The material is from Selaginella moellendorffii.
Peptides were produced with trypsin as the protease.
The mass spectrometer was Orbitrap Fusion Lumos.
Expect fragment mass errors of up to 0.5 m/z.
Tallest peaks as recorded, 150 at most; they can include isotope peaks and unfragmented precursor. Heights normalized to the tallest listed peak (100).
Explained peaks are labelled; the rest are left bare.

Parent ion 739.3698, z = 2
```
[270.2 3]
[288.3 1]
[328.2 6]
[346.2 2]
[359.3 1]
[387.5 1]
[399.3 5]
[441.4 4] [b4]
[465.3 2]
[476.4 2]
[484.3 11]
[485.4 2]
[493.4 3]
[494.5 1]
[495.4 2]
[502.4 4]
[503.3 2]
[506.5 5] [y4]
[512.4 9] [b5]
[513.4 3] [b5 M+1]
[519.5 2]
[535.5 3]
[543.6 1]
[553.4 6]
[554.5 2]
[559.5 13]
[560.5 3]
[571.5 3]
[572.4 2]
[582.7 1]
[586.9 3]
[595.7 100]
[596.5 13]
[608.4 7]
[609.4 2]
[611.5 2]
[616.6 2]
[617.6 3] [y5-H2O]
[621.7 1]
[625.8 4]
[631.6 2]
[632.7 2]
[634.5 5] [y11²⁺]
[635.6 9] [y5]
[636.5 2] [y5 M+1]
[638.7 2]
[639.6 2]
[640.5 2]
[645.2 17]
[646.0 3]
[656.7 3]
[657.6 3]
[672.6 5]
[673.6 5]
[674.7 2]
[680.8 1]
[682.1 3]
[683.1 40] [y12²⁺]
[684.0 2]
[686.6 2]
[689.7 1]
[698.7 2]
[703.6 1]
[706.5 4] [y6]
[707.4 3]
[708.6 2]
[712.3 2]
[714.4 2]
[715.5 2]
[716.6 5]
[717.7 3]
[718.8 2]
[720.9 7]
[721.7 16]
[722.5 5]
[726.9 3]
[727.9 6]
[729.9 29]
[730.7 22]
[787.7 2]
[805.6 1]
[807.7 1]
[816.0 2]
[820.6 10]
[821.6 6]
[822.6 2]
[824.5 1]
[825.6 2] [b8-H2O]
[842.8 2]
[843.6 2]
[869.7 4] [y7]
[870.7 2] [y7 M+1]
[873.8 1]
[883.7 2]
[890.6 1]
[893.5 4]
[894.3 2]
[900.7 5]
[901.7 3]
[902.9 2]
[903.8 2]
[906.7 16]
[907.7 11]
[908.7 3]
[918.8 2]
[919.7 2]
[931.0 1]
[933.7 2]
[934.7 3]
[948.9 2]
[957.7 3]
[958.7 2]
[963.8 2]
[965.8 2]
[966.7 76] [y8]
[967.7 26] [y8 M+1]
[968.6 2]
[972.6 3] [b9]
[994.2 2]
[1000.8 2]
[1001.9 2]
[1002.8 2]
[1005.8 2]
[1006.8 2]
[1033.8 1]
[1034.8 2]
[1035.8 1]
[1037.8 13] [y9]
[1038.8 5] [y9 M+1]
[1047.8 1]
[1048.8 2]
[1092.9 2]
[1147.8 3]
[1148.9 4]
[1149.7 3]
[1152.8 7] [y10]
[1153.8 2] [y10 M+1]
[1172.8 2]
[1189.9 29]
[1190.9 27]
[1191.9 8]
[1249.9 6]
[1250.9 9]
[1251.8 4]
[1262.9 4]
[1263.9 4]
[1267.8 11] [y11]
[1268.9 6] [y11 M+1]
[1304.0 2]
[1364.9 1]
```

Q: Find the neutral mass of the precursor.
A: Evaluating 2 × (m/z − 1.00728) gives 1476.725 Da.

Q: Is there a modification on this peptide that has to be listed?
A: None to report.

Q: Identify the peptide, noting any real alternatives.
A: LPDDAPYAEFALR [0.99]

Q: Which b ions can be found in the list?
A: b4, b5 and b9.

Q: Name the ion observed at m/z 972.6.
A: m/z 972.6, ion b9, the first 9 residues (LPDDAPYAE), charge 1+.

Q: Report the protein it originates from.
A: Sucrose synthase (SUS, D8S781), residues 224 to 236.

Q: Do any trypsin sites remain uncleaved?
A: Count: 0.